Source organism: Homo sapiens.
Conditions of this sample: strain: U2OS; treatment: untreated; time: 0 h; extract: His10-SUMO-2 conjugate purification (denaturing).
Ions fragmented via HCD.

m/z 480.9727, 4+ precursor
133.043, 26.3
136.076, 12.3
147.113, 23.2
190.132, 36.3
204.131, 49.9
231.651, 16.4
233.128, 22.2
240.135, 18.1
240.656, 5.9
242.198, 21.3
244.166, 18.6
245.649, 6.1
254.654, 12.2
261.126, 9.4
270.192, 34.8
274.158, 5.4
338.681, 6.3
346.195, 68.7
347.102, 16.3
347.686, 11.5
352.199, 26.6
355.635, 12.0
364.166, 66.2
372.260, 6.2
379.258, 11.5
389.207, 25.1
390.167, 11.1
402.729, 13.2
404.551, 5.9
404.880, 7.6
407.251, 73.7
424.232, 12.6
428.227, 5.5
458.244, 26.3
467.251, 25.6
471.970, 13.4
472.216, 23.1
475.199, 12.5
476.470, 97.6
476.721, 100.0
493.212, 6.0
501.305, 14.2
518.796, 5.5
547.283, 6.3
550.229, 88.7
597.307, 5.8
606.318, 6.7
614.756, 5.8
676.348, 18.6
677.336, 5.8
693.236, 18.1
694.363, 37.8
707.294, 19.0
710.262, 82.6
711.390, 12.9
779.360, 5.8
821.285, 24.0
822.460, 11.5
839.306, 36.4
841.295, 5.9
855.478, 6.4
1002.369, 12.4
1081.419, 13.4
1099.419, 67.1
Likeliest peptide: RIHTGEKPYEC(+57.02)GEC(+57.02)GK
Match confidence: strong, 85%
Next best: none in contention
PTMs: carbamidomethylation on C11 and carbamidomethylation on C14
Monoisotopic mass: 1919.8618 Da
Explained intensity: 75%
Cleavages seen: 13 of 15
Fragment ions: {"parent-17^4": 476.721, "parent-18^4": 476.470, "y5": 550.229, "y6": 710.262, "b3": 407.251, "y9": 1099.419, "y3": 364.166, "y2": 204.131, "b6": 694.363, "y7": 839.306, "b2": 270.192, "IHT internal": 352.199, "C(cam) immonium": 133.043, "y7-18": 821.285, "y1": 147.113, "PY-28 internal": 233.128, "a2": 242.198, "y12^2": 707.294, "b6-18": 676.348, "y6-17": 693.236, "EC(+57.02)G internal": 347.102, "y9-18": 1081.419, "b7-18^2": 402.729, "y4-18": 475.199, "y8": 1002.369, "Y immonium": 136.076, "b4^2": 254.654, "y6^2": 355.635, "b6^2": 347.686, "b7": 822.460, "a3": 379.258, "PYE internal": 390.167, "PY internal": 261.126, "b10^2": 606.318, "b6-18^2": 338.681, "b4-18^2": 245.649, "y4": 493.212, "b13^2": 779.360, "b6-17": 677.336, "b10-18^2": 597.307, "b5-18^2": 274.158}